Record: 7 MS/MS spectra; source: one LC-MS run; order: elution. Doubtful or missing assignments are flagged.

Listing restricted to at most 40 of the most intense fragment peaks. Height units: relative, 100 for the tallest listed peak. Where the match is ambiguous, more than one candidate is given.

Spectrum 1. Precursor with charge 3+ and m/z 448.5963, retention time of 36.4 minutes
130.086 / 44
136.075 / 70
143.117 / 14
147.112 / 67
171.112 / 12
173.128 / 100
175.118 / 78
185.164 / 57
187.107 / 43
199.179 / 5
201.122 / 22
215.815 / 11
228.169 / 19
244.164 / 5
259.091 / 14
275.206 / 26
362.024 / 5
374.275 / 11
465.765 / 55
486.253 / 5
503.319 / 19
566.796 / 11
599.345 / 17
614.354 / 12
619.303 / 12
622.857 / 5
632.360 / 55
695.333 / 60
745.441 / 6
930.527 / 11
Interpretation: VKQ(+0.98)ELLEEVKK (confidence 95%)
Calculated mass: 1342.7708 Da | Organism: Homo sapiens
Assignments:
- y1, 147.112
- y5, 632.360
- y1-NH3, 130.086
- y2, 275.206
- y4, 503.319
- b2, 228.169
- b5, 599.345
- y5-H2O, 614.354
- y3, 374.275
- y6, 745.441
- y10++, 622.857
- b4, 486.253

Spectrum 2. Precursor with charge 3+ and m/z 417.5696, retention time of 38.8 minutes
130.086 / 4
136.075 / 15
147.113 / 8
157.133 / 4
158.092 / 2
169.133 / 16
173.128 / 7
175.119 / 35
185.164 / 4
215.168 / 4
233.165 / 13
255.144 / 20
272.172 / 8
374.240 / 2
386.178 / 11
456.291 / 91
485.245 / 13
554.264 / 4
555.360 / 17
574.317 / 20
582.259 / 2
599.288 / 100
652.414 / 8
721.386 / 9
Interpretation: N(+0.98)RNVNPVALPR (confidence 50%); else NRN(+0.98)VNPVALPR (confidence 50%)
Same sequence; the site is what is uncertain.
Organism: Homo sapiens
Assignments (top candidate):
- b5, 599.288
- y4, 456.291
- y1, 175.119
- y2-NH3, 255.144
- y5, 555.360
- b4, 485.245
- b3, 386.178
- y6, 652.414
- y2, 272.172
- b5-NH3, 582.259
- y1-NH3, 158.092

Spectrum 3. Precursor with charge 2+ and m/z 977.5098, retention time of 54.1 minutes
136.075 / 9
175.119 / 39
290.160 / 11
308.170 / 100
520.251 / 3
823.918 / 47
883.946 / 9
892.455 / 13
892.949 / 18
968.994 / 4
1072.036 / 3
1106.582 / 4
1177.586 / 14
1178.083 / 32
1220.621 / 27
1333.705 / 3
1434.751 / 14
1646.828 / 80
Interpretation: LGHPDTLNQ(+0.98)GEFKELVR (confidence 75%); else another sequence or form (confidence 25%)
Assignments:
- b3, 308.170
- y14, 1646.828
- y14++, 823.918
- y1, 175.119
- y10, 1220.621
- y15++ 13C, 892.949
- y12, 1434.751
- y15++, 892.455
- b3-H2O, 290.160
- y9, 1106.582
- p-NH3++, 968.994
- y11, 1333.705
- b5, 520.251

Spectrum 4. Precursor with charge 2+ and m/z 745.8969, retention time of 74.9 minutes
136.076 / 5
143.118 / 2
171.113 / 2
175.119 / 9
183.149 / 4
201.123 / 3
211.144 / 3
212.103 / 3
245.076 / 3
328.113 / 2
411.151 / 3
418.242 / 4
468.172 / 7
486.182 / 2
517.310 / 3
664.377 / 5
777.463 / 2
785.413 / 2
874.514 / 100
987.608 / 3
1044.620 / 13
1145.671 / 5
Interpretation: EDTTGLPLFVGSVR (confidence 99%)
Calculated mass: 1489.7777 Da | Organism: Homo sapiens
Assignments:
- y8, 874.514
- y10, 1044.620
- y1, 175.119
- y11, 1145.671
- y6, 664.377
- y4, 418.242
- internal LP-CO, 183.149
- internal LP, 211.144
- b2, 245.076
- y9, 987.608
- y5, 517.310
- b5-H2O, 486.182
- y7, 777.463
- internal GL, 171.113
- b3-H2O, 328.113
- internal GL-CO, 143.118

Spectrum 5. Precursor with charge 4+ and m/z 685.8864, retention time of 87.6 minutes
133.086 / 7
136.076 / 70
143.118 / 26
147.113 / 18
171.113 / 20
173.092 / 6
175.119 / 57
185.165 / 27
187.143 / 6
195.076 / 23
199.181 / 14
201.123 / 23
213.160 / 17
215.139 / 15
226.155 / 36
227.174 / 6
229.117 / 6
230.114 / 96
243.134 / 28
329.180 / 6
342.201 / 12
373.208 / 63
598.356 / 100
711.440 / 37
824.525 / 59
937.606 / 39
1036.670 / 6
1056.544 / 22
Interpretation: TQVLELPFKGDDITM(+15.99)VLILPKPEK (confidence 65%); else TQVLELP(+15.99)FKGDDITMVLILPKPEK (confidence 25%)
Same sequence; the site is what is uncertain.
Organism: Homo sapiens
Assignments (top candidate):
- y5, 598.356
- b2, 230.114
- y3, 373.208
- y7, 824.525
- y8, 937.606
- y6, 711.440
- internal PK, 226.155
- internal LE, 243.134
- internal VL-CO, 185.165
- internal DI-CO, 201.123
- y1, 147.113
- internal VL, 213.160
- internal IT, 215.139
- internal LI-CO, 199.181
- internal VLE, 342.201
- y9, 1036.670
- b3, 329.180
- internal IT-CO, 187.143
- internal DI, 229.117
- internal LI, 227.174

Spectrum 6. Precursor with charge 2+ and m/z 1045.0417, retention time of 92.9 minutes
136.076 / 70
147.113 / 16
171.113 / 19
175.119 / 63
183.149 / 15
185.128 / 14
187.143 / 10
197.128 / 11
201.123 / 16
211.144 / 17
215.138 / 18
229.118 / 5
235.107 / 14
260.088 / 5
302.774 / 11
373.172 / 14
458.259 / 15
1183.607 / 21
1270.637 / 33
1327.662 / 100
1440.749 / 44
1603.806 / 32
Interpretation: IDSGLYLGSGYFTAIQ(+0.98)NLR (confidence 55%); else IDSGLYLGSGYFTAIQN(+0.98)LR (confidence 25%); else another sequence or form (confidence 20%)
Same sequence; the site is what is uncertain.
Assignments (top candidate):
- y12, 1327.662
- imm(Y), 136.076
- y1, 175.119
- y13, 1440.749
- y11, 1270.637
- y14, 1603.806
- y10, 1183.607
- internal GL, 171.113
- a2, 201.123
- internal AI, 185.128
- b4, 373.172
- b2, 229.118
- internal DSG, 260.088

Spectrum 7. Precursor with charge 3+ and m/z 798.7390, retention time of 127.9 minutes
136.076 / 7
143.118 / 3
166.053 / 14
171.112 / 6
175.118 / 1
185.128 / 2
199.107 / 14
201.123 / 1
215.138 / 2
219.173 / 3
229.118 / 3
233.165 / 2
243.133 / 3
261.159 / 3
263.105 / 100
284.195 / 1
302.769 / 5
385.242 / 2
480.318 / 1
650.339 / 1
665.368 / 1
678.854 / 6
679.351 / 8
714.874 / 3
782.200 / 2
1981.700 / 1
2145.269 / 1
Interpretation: AVLTIDEKGTEAAGAMFLEAIPM(+15.99) (confidence 85%); else another sequence or form (confidence 15%)
Calculated mass: 2393.1858 Da | Organism: Homo sapiens
Assignments:
- y2, 263.105
- y2-CH4SO, 199.107
- y1, 166.053
- b14++ 13C, 679.351
- b14++, 678.854
- b2, 171.112
- internal FL, 261.159
- a2, 143.118
- internal LE, 243.133
- internal ID, 229.118
- internal FL-CO, 233.165
- internal LT, 215.138
- internal AI, 185.128
- b4, 385.242
- b5-H2O, 480.318
- b3, 284.195
- internal ID-CO, 201.123
- b13++, 650.339

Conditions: The origin of the sample is Homo sapiens. Ancient dental calculus from individuals at archaeological sites in the Eastern Eurasian steppe was analysed by shotgun proteomics to detect dietary milk proteins. The aim was to date the onset of ruminant and horse dairying across about 5000 years. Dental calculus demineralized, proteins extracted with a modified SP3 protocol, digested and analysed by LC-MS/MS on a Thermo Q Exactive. The enzyme used for digestion was trypsin. Instrument for these spectra: Q Exactive.